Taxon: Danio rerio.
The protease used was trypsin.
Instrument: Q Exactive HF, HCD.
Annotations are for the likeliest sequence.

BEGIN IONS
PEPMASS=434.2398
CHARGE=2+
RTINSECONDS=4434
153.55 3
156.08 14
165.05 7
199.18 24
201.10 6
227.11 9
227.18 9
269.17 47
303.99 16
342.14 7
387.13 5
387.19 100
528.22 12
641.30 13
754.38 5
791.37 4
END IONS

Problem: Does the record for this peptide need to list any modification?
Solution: No, none.

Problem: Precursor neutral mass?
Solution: Mass (neutral) 866.465 Da, computed as (m/z − 1.00728) × 2.

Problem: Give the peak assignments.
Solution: 156.08 y1, 227.11 y2, 342.14 y3, 528.22 y4, 641.30 y5, 227.18 b2, 199.18 a2

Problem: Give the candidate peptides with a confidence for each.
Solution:
#1 LLIWDAH [firm, 99%]

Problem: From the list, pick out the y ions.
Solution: y1, y2, y3, y4 and y5.